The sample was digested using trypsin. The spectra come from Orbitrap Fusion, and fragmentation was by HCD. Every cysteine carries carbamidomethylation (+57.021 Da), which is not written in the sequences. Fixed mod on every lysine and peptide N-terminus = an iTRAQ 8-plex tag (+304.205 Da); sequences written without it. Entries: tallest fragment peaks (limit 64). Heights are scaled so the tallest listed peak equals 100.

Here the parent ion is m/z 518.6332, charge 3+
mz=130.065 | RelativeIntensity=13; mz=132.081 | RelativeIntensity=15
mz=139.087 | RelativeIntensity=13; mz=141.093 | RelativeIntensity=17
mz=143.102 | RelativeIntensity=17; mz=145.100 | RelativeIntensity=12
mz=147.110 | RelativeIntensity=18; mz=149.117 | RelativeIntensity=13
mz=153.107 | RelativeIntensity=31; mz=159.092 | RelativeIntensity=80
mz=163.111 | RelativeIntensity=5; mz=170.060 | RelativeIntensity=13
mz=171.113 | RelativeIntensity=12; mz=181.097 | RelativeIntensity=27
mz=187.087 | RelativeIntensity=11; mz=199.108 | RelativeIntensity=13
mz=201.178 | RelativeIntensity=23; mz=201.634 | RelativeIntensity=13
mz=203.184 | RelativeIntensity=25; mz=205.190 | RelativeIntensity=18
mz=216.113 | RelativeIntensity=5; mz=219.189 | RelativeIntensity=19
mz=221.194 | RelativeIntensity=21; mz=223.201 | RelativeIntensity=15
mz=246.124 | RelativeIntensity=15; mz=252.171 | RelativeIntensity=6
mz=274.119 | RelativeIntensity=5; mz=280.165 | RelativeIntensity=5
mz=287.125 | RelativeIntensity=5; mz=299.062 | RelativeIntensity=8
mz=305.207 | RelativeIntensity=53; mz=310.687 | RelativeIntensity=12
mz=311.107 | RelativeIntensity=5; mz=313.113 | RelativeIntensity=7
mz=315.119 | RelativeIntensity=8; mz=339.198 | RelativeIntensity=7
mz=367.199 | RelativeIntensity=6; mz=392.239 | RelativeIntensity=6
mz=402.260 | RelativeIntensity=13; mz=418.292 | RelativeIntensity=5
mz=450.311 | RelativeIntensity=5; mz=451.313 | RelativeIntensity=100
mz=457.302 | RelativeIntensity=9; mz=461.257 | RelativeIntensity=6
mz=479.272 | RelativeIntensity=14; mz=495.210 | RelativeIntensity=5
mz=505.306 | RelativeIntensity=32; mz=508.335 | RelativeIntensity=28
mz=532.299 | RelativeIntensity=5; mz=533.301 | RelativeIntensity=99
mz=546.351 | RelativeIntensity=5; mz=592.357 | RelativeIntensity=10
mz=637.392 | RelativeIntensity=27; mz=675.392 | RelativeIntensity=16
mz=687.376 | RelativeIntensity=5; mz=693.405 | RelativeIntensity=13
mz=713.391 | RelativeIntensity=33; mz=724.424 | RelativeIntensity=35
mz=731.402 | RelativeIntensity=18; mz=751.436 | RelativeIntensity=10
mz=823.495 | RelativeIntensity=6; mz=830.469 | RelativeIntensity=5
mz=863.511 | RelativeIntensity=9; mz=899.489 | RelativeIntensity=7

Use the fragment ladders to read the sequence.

At charge 3+, a precursor m/z of 518.6332 gives a neutral mass of 1552.878 Da.

y series, C-terminal end first, starting from the mass of water plus a proton (19.018):
y1 451.313: +432.295 = K(+304.21)
y2 637.392: +186.079 = W
y3 724.424: +87.032 = S
y4 823.495: +99.071 = V
Whole peptide (MH+) minus the last y ion: 730.39 = residues not identified by this step

For the b series, read from the N-terminus and start from a proton (1.007):
b1 402.260: +401.253 = P with the terminal +304.21
b2 533.301: +131.041 = M
b4 731.402: +198.101 = a gap that fits P + T (order open)
b5 830.469: +99.067 = V
Delta mass, final b ion to full peptide (MH+ minus water): 705.41 = residues not identified by this step

Sequence with mass gaps: PM<198.101>VSWK.

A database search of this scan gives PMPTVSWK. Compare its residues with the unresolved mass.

198.101 Da is PT, whose residues add up to 198.100.
Whole peptide: calculated 1552.890 Da, measured 1552.878.

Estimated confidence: near certain, 99%
Ions assigned:
m/z 159.092: imm W
m/z 171.113: int PT-CO
m/z 181.097: int PT-H2O
m/z 199.108: int PT
m/z 246.124: int SW-CO
m/z 274.119: int SW
m/z 310.687: y(2)-NH3++
m/z 402.260: b(1)+
m/z 451.313: y(1)+
m/z 505.306: a(2)+
m/z 533.301: b(2)+
m/z 637.392: y(2)+
m/z 713.391: b(4)-H2O+
m/z 724.424: y(3)+
m/z 731.402: b(4)+
m/z 823.495: y(4)+
m/z 830.469: b(5)+
m/z 899.489: b(6)-H2O+